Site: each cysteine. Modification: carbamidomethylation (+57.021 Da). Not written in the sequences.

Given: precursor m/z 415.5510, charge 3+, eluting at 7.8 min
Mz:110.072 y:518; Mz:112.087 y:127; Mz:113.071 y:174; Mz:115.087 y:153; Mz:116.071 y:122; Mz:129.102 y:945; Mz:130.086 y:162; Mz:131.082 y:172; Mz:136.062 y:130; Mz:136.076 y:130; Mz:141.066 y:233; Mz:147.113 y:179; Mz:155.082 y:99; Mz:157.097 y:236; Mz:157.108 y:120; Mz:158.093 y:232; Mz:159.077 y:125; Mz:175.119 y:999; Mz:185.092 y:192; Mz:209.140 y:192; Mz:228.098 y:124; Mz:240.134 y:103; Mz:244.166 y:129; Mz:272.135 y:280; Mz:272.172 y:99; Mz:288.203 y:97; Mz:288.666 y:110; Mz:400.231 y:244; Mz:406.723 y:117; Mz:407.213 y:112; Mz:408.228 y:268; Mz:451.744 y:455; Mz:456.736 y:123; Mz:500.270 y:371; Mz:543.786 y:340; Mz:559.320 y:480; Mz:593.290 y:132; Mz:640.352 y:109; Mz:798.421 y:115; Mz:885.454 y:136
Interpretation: GTSPSSATRPQR - 99%
Mods: none
Calculated monoisotopic mass: 1243.6269 Da
Precursor mass error: +3.4 ppm
Explained intensity: 50%
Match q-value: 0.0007
Protein: Nuclear pore complex protein Nup93 (Nup93, Q8BJ71)
Protein's organism: Mus musculus
Precursor neutral mass: 1243.631 Da
Peak assignments: y1 = 175.119, y3 = 400.231, y7²⁺ = 408.228, y8²⁺ = 451.744, y9²⁺ = 500.270, y10²⁺ = 543.786, b2 = 159.077, y1-H2O = 157.108, y1-NH3 = 158.093, y5-NH3 = 640.352, y7-NH3 = 798.421, y8-NH3 = 885.454, b2-H2O = 141.066, b3-H2O = 228.098, a2 = 131.082, int(SP-CO) = 157.097, int(SP) = 185.092, Imm-R-NH3 = 112.087

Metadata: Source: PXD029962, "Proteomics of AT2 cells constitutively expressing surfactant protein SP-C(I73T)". Taxonomy: Mus musculus. Protein cleavage by trypsin. The peptide ions were fragmented by HCD; the mass spectrometer was Q Exactive HF.